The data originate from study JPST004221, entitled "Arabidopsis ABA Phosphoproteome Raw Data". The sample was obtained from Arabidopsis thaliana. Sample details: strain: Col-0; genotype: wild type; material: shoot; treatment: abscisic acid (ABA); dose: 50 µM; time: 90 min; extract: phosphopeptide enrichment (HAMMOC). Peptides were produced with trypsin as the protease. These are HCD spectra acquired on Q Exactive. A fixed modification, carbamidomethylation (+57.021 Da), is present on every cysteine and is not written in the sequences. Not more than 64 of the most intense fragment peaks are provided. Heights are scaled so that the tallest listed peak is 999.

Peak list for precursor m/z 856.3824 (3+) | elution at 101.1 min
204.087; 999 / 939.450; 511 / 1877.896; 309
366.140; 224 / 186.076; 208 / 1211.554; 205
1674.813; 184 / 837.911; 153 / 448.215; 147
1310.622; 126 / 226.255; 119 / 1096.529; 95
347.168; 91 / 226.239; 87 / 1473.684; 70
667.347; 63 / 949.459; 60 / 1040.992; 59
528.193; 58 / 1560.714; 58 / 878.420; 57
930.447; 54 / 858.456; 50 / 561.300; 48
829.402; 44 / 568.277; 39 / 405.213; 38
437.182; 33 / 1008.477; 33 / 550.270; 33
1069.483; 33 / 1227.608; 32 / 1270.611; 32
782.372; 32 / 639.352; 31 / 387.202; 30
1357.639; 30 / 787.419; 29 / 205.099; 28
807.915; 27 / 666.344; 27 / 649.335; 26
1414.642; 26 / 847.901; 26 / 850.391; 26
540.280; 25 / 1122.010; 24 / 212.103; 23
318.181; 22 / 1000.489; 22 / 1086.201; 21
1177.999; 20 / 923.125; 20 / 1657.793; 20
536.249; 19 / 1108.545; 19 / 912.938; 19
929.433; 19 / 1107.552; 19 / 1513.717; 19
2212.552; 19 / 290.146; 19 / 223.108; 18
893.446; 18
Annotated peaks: ox HexNAc-H2O 186.076, ox HexNAc 204.087, b2 205.099, y2 290.146, b3 318.181, y3 347.168, ox HexHexNAc 366.140, b4-H2O 387.202, b4 405.213, y4 448.215, ox Hex2HexNAc 528.193, a5 540.280, b5-H2O 550.270, y5 561.300, b5 568.277, a6 639.352, b6-H2O 649.335, b6 667.347, b7 782.372, Y0++ 837.911, y8 893.446, b8 929.433, Y1++ 939.450, b9 1000.489, y9 1008.477, Y2++ 1040.992, y10 1107.552, y10 13C 1108.545, Y3++ 1122.010, b11 1227.608, y11 1270.611, y12 1357.639, Y0 1674.813, Y1 1877.896
Proposed sequence: FGLSYVDFAN[Glycan:HexNAc2Hex3]ITGDR 90%
Modifications: an N-glycan of composition HexNAc2Hex3 on N10
Calculated mass: 2566.1222 Da
Mass error: +1.3 ppm
Bonds covered: 12 of 14